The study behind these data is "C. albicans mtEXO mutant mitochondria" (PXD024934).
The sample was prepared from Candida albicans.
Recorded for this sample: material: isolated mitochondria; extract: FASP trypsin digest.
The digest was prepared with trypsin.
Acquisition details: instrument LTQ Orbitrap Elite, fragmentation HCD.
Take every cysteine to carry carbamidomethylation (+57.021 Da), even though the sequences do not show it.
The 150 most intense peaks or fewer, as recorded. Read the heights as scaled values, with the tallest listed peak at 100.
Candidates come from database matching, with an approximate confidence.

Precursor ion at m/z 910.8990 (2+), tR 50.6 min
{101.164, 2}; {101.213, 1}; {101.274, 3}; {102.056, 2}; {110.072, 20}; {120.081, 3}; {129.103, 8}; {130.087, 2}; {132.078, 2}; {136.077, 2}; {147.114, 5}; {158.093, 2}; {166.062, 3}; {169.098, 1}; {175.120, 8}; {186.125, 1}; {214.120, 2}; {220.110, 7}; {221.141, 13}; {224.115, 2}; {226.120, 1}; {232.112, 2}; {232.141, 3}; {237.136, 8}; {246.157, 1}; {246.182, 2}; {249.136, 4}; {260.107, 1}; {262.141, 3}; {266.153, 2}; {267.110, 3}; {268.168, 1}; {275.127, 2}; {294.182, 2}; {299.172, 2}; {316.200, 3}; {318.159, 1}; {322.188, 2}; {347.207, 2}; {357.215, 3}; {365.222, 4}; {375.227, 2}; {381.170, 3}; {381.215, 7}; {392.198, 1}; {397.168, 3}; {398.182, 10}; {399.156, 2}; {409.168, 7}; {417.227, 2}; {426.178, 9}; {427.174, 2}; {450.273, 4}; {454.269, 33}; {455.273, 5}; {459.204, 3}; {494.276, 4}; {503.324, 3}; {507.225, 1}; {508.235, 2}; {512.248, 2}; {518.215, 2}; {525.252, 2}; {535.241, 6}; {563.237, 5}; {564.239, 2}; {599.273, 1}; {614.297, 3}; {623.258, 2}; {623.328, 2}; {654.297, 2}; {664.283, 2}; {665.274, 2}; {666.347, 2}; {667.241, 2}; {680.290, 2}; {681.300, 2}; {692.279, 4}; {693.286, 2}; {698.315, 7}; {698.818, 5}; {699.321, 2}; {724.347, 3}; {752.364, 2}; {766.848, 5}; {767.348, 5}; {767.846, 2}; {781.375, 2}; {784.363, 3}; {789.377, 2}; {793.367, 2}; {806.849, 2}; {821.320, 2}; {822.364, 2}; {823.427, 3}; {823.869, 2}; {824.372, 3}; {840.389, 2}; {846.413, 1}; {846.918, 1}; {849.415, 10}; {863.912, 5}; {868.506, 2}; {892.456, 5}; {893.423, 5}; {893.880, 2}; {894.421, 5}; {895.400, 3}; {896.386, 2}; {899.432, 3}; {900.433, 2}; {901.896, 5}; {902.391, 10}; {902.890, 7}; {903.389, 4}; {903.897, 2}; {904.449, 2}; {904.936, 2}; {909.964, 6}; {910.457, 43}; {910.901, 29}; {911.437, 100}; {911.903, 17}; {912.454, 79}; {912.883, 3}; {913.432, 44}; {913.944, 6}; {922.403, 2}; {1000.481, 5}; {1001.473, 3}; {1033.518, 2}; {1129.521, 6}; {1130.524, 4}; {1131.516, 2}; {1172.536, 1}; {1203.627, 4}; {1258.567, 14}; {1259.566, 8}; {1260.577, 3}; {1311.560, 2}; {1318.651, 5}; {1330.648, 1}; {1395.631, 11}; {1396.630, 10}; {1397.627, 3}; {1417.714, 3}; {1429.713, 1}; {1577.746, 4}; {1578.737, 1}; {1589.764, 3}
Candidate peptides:
1) SSNHHEETFEEFTAR (prob. 99%)
Elemental formula: C77H109N23O29
Calculated mass: 1819.7762 Da
Precursor mass error: +4.0 ppm
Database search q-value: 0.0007
Protein: Cytochrome c oxidase subunit 6, mitochondrial (COX6, A0A1D8PH08)
Position in protein: 42-56
Measured neutral mass: 1819.783 Da
Specificity: one end was not made by the enzyme
Residues the ladder does not order: none
Matched peaks: imm(E) = 102.056, imm(H) = 110.072, imm(F) = 120.081, y1-NH3 = 158.093, y1 = 175.120, y2 = 246.157, y3 = 347.207, a4 = 398.182, b4 = 426.178, y4 = 494.276, internal NHHE = 518.215, a5 = 535.241, b5 = 563.237, b5 isotope = 564.239, a6 = 664.283, b6 = 692.279, b6 isotope = 693.286, y11++ = 698.315, y11++ isotope = 698.818, y11++ 2nd isotope = 699.321, y6 = 752.364, y12++ = 766.848, y12++ isotope = 767.348, y12++ 2nd isotope = 767.846, b7 = 821.320, y13++ = 823.869, y13++ isotope = 824.372, y7 = 899.432, y7 isotope = 900.433, parent-H2O++ = 901.896, parent-NH3++ = 902.391, parent-NH3++ isotope = 902.890, parent-NH3++ 2nd isotope = 903.389, parent-NH3++ 3rd isotope = 903.897, parent++ = 910.901, y8 = 1000.481, y9 = 1129.521, y9 isotope = 1130.524, y10 = 1258.567, y10 isotope = 1259.566, y10 2nd isotope = 1260.577, y11 = 1395.631, y11 isotope = 1396.630, y11 2nd isotope = 1397.627